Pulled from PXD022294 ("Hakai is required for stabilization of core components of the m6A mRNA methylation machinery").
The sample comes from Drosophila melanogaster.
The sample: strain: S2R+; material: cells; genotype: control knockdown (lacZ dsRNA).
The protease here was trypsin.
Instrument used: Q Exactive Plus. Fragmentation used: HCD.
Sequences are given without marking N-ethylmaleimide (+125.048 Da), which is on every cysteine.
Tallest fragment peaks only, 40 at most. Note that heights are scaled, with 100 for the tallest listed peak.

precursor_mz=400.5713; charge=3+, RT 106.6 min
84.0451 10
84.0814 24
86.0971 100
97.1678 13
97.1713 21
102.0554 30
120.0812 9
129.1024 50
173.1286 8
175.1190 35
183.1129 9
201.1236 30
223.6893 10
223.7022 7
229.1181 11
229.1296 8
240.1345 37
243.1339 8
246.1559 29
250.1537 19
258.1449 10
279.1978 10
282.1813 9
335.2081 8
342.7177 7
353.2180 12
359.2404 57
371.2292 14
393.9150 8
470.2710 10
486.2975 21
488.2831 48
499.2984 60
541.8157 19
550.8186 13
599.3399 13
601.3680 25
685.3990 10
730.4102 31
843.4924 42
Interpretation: VEKLEIELAR (almost certain)
Elemental formula: C53H94N14O17
Error: -0.1 ppm
Explained intensity: 71%
Bonds covered: 9 of 9
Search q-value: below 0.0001
Measured neutral mass: 1198.692 Da
Order not fixed by the main ion series: none
Explained peaks:
mz,ion
84.0451,imm. E-H2O
84.0814,imm. K-NH3
86.0971,imm. L/I
102.0554,imm. E
175.1190,y1
201.1236,a2
229.1181,b2
229.1296,y2-NH3
240.1345,int EK-H2O
243.1339,int LE
246.1559,y2
258.1449,int EK
353.2180,int EKL-H2O
359.2404,y3
371.2292,int EKL
470.2710,y4-H2O
486.2975,y8++
488.2831,y4
541.8157,y9-H2O++
550.8186,y9++
599.3399,b5
601.3680,y5
730.4102,y6
843.4924,y7